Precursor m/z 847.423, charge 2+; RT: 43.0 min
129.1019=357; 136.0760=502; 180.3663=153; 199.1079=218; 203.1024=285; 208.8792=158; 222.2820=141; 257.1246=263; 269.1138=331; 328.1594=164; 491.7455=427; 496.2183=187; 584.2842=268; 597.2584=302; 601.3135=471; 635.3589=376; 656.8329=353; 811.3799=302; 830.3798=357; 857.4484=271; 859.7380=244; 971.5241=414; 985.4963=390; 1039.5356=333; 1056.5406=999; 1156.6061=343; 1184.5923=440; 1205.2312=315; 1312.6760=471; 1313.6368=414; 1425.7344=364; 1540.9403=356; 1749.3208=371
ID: KEETLQQQAQQLYS - 99%
Modified residues: none
Formula: C72H116N20O27
Calculated monoisotopic mass: 1692.8319 Da
Share of listed intensity explained: 40%
Bonds covered: 7 of 13
Protein: Nuclear receptor coactivator 4 (NCOA4, Q13772)
Position in protein: 81-94
Organism: Homo sapiens
Order not shown by the fragments: K1-L5, Y13-S14
Labelled peaks:
269.11	y2
601.31	b5
857.45	b7
985.50	b8
1056.54	b9
1184.59	b10
656.83	b11^2
1425.73	b12
584.28	b5-NH3
328.16	int(QQA)
136.08	immonium Y

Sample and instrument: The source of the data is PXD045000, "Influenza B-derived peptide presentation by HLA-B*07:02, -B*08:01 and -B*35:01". Source organism: Homo sapiens. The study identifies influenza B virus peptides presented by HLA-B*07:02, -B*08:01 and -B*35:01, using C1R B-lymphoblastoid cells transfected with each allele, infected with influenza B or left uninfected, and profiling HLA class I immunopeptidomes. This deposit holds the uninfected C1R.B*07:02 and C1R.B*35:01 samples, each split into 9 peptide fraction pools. The sample: strain: C1R.B*07:02; material: B-lymphoblastoid cells; genotype: transfected with HLA-B*07:02; treatment: uninfected; extract: HLA class I peptides immunopurified with W6/32 antibody; fraction: pool 6. Note that the peptides were measured with no protease digestion. Acquired on Q Exactive.